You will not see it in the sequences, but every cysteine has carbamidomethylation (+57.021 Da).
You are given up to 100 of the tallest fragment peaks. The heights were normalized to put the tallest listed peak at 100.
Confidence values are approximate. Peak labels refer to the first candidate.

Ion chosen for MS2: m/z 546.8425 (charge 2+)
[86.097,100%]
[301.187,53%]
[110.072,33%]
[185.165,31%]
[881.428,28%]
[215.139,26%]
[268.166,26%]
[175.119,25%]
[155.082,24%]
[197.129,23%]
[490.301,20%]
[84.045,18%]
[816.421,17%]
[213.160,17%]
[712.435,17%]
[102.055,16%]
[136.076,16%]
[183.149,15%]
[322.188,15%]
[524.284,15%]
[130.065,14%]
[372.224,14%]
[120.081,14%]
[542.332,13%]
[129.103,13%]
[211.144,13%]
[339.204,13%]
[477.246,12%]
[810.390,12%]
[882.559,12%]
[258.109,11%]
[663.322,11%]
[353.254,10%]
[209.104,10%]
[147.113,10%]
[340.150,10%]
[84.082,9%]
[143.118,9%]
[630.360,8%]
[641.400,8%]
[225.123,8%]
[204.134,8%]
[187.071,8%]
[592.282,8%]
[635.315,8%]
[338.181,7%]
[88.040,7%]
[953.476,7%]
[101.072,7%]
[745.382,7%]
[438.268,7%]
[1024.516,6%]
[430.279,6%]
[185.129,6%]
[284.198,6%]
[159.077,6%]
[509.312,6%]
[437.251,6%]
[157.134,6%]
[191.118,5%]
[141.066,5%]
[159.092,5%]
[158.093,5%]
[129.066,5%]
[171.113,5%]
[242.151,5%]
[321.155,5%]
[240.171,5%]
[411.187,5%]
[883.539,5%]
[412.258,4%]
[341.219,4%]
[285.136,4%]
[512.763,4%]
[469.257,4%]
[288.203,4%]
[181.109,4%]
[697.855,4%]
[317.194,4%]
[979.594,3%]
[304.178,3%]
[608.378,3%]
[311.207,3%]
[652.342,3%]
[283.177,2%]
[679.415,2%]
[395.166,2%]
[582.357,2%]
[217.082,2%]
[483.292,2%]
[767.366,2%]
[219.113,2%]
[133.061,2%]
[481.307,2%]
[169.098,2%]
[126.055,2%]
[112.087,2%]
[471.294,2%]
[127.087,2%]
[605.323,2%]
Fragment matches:
86.097: imm(L/I)
301.187: y3
268.166: b3
490.301: y11^2
712.435: y8
183.149: a2
372.224: y4
542.332: y6
129.103: y1-H2O
211.144: b2
339.204: PGIA internal
147.113: y1
84.082: imm(K-NH3)
641.400: y7
204.134: y2
438.268: PGIAV internal
284.198: IAV internal
509.312: PGIAVA internal
242.151: GIA internal
240.171: a3
341.219: GIAV internal
979.594: y11
283.177: y3-H2O
471.294: y5
Ranking:
- LPGIAVAVAPGK (prob. 0.99)
PTMs: none
Molecular formula: C51H89N13O13
Calculated mass: 1091.6703 Da
Error: +0.2 ppm
Explained intensity: 36%
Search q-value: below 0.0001
Organism: Paracoccus denitrificans
Measured neutral mass: 1091.670 Da
Another precursor seems to contribute: ELDAAIAHADAEIAAR [z=3] - y1 175.119, y3 317.194, y4 430.279, y6 630.360, y7 745.382, y8 816.421, y9 953.476, y10 1024.516

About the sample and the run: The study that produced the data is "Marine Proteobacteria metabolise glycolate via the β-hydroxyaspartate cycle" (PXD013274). Sample organism: Paracoccus denitrificans PD1222. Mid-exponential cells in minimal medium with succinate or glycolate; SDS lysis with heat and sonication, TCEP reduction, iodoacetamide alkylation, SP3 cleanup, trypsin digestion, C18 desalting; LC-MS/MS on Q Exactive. The sample: strain: PD1222; material: cells; time: mid-exponential phase; extract: SDS lysate, tryptic peptides (SP3). Digestion protease: trypsin. Run on Q Exactive.